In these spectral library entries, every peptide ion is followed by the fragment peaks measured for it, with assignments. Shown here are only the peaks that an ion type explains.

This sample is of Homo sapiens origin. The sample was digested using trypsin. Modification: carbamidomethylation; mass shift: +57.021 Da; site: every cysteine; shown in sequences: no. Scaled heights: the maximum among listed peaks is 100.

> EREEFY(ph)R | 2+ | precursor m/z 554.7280
268.140	3	b2-H2O
286.149	2	b2
387.199	3	a3
391.105	5	int. FY(ph)
401.116	4	y2-NH3
415.190	3	b3
418.146	7	y2
481.698	5	y6-NH3++
490.205	33	y6++
505.738	20	prec-H3PO4++
526.226	3	b4-H2O
545.721	100	prec-H2O++
565.217	5	y3
663.311	4	a5
676.245	5	y4-H2O
691.305	15	b5
694.258	15	y4
805.289	7	y5-H2O
823.308	9	y5
916.333	3	b6-H2O
934.337	6	b6
ID confidence: firm, 99%

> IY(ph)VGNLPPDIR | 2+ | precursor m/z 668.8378
357.124	7	b2
456.188	17	b3
500.285	16	y4
514.171	7	int. Y(ph)VGN
579.327	7	y5-H2O
597.333	100	y5
599.255	5	a5
610.227	6	b5-NH3
627.253	31	b5
710.416	4	y6
723.309	4	b6-NH3
740.339	30	b6
824.456	3	y7
864.463	5	y8-NH3
881.487	32	y8
980.550	28	y9
1162.555	4	b10
1223.570	7	y10
ID confidence: firm, 99%

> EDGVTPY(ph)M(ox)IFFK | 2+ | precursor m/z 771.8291
258.145	18	int. GVT
284.083	22	b3-H2O
302.093	37	b3
383.161	33	b4-H2O
401.166	29	b4
474.217	13	a5
484.203	33	b5-H2O
502.215	22	b5
521.224	63	y7++
571.754	94	y8++
621.284	13	y9++
640.790	17	y10-H2O++
698.812	20	y11-NH3++
707.317	15	y11++
842.304	13	b7
944.396	13	y6
1041.451	83	y7
1042.452	100	y7 iso1
1142.491	62	y8
1298.593	13	y10
ID confidence: good, 90%

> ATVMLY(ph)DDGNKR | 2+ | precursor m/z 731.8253
254.146	42	b3-H2O
272.158	10	b3
403.198	29	b4
474.179	10	y7++
474.278	23	y4
498.273	10	b5-H2O
530.723	22	y8++
572.283	7	y5-NH3
587.243	6	y9-H2O++
589.304	47	y5
596.246	60	y9++
596.749	68	y9++ iso1
645.782	55	y10++
687.297	9	y6-NH3
696.303	13	y11++
704.332	45	y6
722.820	11	prec-H2O++
723.318	31	prec-NH3++
759.312	6	b6
874.342	13	b7
929.362	6	y7-H2O
947.362	100	y7
1060.447	58	y8
1191.484	44	y9
ID confidence: firm, 99%

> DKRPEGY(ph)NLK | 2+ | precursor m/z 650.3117
400.229	79	b3
520.709	24	b8++
528.752	30	y8++
577.249	44	b9++
584.278	18	y9-NH3++
592.798	100	y9++
601.322	89	prec-H3PO4++
626.327	29	b5
641.303	20	prec-H2O++
641.793	82	prec-NH3++
674.297	25	y5
683.342	19	b6
900.392	45	y7
926.389	32	b7
1136.469	11	b9-NH3
1153.496	18	b9
ID confidence: firm, 99%